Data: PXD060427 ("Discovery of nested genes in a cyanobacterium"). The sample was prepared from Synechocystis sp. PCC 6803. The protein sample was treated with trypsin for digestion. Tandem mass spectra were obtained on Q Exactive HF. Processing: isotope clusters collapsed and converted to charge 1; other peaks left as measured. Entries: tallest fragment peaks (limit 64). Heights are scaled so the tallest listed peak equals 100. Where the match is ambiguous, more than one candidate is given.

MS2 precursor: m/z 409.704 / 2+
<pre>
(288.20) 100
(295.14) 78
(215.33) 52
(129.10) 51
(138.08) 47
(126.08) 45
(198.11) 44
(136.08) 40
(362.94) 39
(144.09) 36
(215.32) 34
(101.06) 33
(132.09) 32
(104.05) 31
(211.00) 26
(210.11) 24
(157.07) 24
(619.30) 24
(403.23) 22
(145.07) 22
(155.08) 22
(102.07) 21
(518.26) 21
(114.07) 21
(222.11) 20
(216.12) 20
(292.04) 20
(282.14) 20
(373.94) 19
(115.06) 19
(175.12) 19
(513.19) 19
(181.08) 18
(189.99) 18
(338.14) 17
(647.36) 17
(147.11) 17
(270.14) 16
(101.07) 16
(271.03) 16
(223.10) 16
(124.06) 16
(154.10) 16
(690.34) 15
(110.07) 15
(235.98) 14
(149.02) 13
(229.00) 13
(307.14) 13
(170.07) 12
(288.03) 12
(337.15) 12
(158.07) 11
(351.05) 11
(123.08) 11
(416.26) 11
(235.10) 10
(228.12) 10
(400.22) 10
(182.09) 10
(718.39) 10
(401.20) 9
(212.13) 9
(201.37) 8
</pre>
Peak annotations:
288.20 y2
619.30 y5
403.23 y3
518.26 y4
175.12 y1
513.19 b5-H2O
101.07 a1
690.34 y6
182.09 b2-H2O
Putative peptide: QATDDLR - 0.99
PTMs: none
Formula: C32H55N11O14
Calculated monoisotopic mass: 817.3930 Da
Explained intensity: 17%
Source protein: Slr0151 protein (slr0151, P74450)
Protein positions: 237-243
Organism: Synechocystis sp.
Precursor neutral mass: 817.393 Da